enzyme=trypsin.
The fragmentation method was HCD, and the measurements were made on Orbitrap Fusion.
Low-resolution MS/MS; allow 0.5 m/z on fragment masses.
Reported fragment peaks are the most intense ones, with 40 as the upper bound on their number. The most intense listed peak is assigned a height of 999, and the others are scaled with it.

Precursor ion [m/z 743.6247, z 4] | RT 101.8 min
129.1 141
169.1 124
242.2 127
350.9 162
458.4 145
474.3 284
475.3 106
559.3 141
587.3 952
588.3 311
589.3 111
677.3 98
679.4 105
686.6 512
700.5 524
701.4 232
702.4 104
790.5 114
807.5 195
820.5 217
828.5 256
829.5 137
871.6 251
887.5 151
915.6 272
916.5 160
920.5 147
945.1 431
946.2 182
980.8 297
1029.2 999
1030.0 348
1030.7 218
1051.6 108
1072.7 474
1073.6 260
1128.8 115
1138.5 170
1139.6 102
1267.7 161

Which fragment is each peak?
679.4 is y5; 807.5 is y6; 920.5 is y7; 1051.6 is y8; 1138.5 is y9; 1267.7 is y10; 871.6 is y14++; 945.1 is y15++; 980.8 is y16++; 1029.2 is y17++; 686.6 is y17+++; 1072.7 is y18++; 474.3 is b4; 587.3 is b5; 700.5 is b6; 350.9 is b6++; 828.5 is b7; 915.6 is b8; 458.4 is b8++; 790.5 is y6-NH3; 559.3 is a5; 887.5 is a8; 129.1 is a1 or y1-H2O; 475.3 is b4 13C; 588.3 is b5 13C; 701.4 is b6 13C; 829.5 is b7 13C; 916.5 is b8 13C; 1139.6 is y9 13C

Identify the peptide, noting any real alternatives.
- RVSMILQSPAFCEELESMIQEQFKK - 99%

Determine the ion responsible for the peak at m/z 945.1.
m/z 945.1 is labelled y15++, which refers to the last 15 residues (FCEELESMIQEQFKK), charge 2+.

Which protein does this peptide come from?
Alpha-adducin (Add1, Q9QYC0), residues 57 to 81.